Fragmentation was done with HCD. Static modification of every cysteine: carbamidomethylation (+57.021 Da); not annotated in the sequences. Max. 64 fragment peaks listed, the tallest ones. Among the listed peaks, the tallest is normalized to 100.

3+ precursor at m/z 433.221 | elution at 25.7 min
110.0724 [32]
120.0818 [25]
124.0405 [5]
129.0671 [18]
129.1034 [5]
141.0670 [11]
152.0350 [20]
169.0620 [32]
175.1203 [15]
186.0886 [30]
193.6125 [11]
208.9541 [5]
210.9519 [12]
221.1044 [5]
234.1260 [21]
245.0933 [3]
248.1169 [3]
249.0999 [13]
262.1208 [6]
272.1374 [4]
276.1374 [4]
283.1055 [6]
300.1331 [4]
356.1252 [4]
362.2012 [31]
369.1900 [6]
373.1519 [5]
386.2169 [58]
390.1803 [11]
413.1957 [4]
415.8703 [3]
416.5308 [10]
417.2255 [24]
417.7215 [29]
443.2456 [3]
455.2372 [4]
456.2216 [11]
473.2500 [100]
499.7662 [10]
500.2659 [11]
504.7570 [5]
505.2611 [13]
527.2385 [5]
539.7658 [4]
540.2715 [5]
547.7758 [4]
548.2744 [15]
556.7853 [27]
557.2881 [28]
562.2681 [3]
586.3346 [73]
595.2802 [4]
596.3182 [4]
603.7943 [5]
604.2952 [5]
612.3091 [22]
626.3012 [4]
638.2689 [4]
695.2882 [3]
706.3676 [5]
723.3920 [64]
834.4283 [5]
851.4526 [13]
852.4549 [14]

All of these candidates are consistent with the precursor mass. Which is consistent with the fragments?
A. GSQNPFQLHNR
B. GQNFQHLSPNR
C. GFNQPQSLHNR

Option: B; peptide: GQNFQHLSPNR. Matched ions (b and y): 2 for A, 13 for B and 3 for C.

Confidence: 99%
Marked peaks: Imm-H (110.0724), Imm-F (120.0818), b2-NH3 (169.0620), y1 (175.1203), b2 (186.0886), y3++ (193.6125), internal NF-CO (234.1260), internal NF (262.1208), a3 (272.1374), internal FQ (276.1374), b3-NH3 (283.1055), b3 (300.1331), y6++ (362.2012), y3-NH3 (369.1900), y3 (386.2169), internal QNF (390.1803), internal FQH (413.1957), y7-H2O++ (417.2255), y7-NH3++ (417.7215), y4-H2O (455.2372), y4-NH3 (456.2216), y4 (473.2500), y8++ (499.7662), y8++ isotope (500.2659), internal NFQH (527.2385), y9-NH3++ (548.2744), y9++ (556.7853), y9++ isotope (557.2881), b10++ (562.2681), y5 (586.3346), y10-NH3++ (612.3091), b6-NH3 (695.2882), y6-NH3 (706.3676), y6 (723.3920), y7-NH3 (834.4283), y7 (851.4526), y7 isotope (852.4549)